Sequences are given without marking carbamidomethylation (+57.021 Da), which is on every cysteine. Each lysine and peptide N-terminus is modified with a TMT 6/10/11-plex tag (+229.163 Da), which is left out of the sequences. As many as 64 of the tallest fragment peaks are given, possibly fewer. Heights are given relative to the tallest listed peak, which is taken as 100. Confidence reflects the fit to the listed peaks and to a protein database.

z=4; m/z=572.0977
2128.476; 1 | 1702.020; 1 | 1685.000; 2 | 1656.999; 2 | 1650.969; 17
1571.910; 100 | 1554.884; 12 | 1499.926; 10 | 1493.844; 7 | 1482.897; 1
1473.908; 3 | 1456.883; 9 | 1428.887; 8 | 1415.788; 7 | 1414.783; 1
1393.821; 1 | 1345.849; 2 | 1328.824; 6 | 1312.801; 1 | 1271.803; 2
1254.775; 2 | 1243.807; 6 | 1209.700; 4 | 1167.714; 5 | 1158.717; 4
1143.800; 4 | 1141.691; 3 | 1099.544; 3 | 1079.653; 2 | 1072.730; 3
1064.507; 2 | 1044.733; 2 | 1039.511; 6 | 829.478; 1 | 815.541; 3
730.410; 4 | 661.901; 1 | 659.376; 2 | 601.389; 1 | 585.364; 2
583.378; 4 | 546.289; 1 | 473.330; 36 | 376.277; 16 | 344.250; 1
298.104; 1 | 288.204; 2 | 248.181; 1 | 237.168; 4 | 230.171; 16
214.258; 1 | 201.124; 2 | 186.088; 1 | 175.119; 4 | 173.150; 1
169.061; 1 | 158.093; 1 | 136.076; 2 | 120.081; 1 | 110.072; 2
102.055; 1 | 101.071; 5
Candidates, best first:
1. RPKNFGIGQDIQPK: 99%
Modifications: only the fixed ones | Molecular formula: C95[13C]12H176N25[15N]3O26 | Precursor error: -0.3 ppm | Share of listed intensity explained: 67% | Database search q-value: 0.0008 | Species: Homo sapiens | Precursor neutral mass: 2284.362 Da | Order taken from the database: R1-G6
Explained peaks:
1571.910  b10+
473.330  y2+
230.171  intact tag
376.277  y1+
1554.884  b10-NH3+
1456.883  b9+
1428.887  a9+
1328.824  b8+
1243.807  a7+
101.071  imm Q
237.168  y2++
583.378  y3-H2O+
1158.717  b6+
1141.691  b6-NH3+
1271.803  b7+
1656.999  a11+
1685.000  b11+
1254.775  b7-NH3+
158.093  int(GQ-CO)
601.389  y3+
186.088  int(GQ)
120.081  imm F

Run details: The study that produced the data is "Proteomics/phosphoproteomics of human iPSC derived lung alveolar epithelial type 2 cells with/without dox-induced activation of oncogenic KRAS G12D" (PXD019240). The sample was prepared from Homo sapiens. Enzyme: trypsin. Run on Q Exactive HF-X. The peak lists were processed by MaxQuant, which moves fragments of known charge to their 1+ m/z.